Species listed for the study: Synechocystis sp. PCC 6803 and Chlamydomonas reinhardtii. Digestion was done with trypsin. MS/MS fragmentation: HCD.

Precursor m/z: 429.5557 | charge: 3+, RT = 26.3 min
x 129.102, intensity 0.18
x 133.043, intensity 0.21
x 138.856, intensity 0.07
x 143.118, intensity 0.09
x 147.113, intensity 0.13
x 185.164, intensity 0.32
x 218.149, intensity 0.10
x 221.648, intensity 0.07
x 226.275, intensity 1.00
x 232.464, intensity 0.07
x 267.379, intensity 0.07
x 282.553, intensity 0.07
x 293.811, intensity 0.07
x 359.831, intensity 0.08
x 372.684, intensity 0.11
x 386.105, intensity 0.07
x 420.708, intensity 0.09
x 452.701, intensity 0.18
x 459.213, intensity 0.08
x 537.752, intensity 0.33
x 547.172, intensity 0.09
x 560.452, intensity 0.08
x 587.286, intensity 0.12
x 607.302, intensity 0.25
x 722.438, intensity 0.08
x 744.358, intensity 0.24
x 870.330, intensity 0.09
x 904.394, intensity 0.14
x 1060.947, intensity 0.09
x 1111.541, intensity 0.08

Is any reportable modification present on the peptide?
Yes. Modification list: carbamidomethylation on C5.

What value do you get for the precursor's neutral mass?
That works out to 1285.645 Da: (m/z − 1.00728) × 3.

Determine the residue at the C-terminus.
It is lysine (K).

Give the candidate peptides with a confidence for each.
{"IVGLC[+57.0215]HSTSNAK": "confident"}

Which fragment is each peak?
{"129.10": "y1-H2O", "133.04": "C(cam) immonium", "147.11": "y1", "185.16": "a2", "218.15": "y2", "372.68": "y7++", "452.70": "y8++", "537.75": "y10++", "587.29": "y11++", "607.30": "y6", "744.36": "y7", "904.39": "y8"}

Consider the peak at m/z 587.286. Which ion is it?
Ion: y11++. m/z: 587.286. Corresponds to the last 11 residues (VGLCHSTSNAK), charge 2+.

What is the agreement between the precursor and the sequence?
We calculate m/z 429.5556, so the error is +0.3 ppm.

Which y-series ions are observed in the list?
y1, y2, y6, y7, y8, y10 and y11.